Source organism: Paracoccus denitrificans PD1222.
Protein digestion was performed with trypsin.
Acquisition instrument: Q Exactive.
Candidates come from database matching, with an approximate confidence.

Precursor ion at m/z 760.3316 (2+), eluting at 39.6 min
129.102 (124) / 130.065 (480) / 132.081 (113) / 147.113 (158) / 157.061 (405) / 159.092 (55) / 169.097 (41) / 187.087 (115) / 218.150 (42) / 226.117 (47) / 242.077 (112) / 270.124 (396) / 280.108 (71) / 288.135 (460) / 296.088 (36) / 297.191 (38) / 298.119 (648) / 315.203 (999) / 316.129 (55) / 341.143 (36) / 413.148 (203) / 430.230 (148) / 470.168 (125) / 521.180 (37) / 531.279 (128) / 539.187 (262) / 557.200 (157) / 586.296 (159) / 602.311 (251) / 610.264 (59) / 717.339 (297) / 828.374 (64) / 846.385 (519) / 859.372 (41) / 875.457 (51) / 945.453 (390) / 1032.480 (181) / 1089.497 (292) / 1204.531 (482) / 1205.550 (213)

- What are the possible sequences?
  1) EWDGSVEDATDPAK	0.99

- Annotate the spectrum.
  - y1, 147.113
- y2, 218.150
- y3, 315.203
- y4, 430.230
- y5, 531.279
- y6, 602.311
- y7, 717.339
- y8, 846.385
- y9, 945.453
- y10, 1032.480
- y11, 1089.497
- y12, 1204.531
- b2, 316.129
- y1-H2O, 129.102
- y3-H2O, 297.191
- y8-H2O, 828.374
- b2-H2O, 298.119
- b3-H2O, 413.148
- b4-H2O, 470.168
- b5-H2O, 557.200
- a2, 288.135
- internal PA, 169.097
- immonium W, 159.092